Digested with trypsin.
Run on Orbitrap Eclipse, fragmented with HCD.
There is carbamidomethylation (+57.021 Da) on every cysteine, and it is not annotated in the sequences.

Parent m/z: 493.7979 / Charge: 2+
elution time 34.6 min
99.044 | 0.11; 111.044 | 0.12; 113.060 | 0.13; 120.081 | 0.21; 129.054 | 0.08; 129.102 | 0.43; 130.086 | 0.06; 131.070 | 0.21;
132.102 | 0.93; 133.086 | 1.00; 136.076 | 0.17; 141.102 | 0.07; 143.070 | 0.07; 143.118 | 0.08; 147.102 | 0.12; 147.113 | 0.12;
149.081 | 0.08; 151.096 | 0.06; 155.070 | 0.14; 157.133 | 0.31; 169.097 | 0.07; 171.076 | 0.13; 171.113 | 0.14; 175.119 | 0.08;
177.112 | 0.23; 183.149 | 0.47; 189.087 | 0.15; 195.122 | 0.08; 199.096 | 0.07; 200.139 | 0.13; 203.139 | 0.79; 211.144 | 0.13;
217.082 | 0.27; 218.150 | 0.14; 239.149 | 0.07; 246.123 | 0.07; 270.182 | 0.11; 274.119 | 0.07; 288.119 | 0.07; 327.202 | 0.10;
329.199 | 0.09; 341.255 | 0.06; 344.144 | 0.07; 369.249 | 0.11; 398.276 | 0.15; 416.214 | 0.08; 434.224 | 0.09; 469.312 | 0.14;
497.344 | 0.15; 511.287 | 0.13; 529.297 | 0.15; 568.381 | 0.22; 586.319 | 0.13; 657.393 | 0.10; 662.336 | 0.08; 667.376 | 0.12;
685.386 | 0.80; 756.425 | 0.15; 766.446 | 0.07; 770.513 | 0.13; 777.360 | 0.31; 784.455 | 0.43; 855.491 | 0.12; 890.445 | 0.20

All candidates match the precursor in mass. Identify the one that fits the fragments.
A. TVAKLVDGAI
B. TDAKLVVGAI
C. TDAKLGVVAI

Candidate C, TDAKLGVVAI.

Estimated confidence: 99%
Peak assignments: 132.102 is y1+; 685.386 is b7+; 203.139 is y2+; 784.455 is b8+; 217.082 is b2+; 398.276 is internal KLGV; 189.087 is a2+; 529.297 is b5+; 770.513 is y8+; 511.287 is b5-H2O+; 586.319 is b6+; 667.376 is b7-H2O+; 855.491 is b9+; 270.182 is internal LGV; 369.249 is internal LGVV; 327.202 is internal GVVA; 657.393 is a7+; 416.214 is b4+; 288.119 is b3+; 766.446 is b8-H2O+